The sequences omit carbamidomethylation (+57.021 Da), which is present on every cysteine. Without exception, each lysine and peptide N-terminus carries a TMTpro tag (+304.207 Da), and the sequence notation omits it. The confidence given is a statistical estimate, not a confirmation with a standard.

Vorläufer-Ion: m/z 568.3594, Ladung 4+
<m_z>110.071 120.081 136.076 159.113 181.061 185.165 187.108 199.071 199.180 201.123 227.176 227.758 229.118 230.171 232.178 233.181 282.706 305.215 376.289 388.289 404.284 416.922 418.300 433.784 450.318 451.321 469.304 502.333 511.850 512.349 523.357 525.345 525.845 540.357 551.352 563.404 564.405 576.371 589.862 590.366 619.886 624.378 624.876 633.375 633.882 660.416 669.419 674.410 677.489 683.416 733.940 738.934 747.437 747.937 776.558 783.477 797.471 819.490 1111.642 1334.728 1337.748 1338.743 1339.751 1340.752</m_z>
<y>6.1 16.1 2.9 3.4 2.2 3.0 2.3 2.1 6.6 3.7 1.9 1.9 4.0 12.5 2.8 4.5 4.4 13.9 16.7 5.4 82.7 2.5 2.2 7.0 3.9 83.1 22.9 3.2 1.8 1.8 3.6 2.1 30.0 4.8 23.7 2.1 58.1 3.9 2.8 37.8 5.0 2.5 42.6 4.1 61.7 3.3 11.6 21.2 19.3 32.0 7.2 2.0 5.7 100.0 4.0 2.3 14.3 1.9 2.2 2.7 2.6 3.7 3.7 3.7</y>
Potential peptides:
  KEALESVEVLIK 0.99
Modified residues: only the fixed ones
Organism: Homo sapiens
Peak assignments: {"451.321": "y1+", "564.405": "y2+", "282.706": "y2++", "677.489": "y3+", "776.558": "y4+", "433.784": "b2++", "469.304": "b3++", "525.845": "b4++", "590.366": "b5++", "633.882": "b6++", "683.416": "b7++", "747.937": "b8++", "797.471": "b9++", "624.876": "b6-H2O++", "674.410": "b7-H2O++", "738.934": "b8-H2O++", "159.113": "int. SV-CO", "187.108": "int. SV", "199.180": "int. LI-CO", "201.123": "int. VE-CO", "227.176": "int. LI", "229.118": "int. VE", "305.215": "intact tag"}

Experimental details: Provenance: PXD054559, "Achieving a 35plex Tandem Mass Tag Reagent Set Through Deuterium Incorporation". The sample derives from Homo sapiens. Sample details: material: cells. Proteins were cut into peptides with trypsin. The peptide ions were fragmented by HCD.